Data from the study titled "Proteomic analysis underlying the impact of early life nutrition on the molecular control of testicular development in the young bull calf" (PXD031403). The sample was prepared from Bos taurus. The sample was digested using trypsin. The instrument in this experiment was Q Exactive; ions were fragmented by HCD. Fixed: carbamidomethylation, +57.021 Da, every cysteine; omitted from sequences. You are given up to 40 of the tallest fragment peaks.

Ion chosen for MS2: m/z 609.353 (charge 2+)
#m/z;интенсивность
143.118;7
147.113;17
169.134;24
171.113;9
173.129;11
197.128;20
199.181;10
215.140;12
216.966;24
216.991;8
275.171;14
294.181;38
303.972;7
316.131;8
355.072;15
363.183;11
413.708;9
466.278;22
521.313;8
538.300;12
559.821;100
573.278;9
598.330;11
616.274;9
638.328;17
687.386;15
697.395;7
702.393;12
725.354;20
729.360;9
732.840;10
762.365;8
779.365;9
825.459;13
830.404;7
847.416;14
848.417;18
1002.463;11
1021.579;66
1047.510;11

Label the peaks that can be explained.
598.33 → y6
697.40 → y7 +V
825.46 → y8 +Q
1021.58 → y10 +PV
559.82 → y11^2+ +P
197.13 → b2 +VP
294.18 → b3 +P
521.31 → b5 +VQ
169.13 → a2

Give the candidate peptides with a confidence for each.
VPPVQVGTPAPR
Confidence: near certain, 99%
Likely also present: SLYHDITGDTSGDYRK, charge 3, m/z 609.96; its peaks: y1 147.11, y3 466.28, b5 616.27, y5 638.33, y6 725.35, b6 729.36, b7 830.40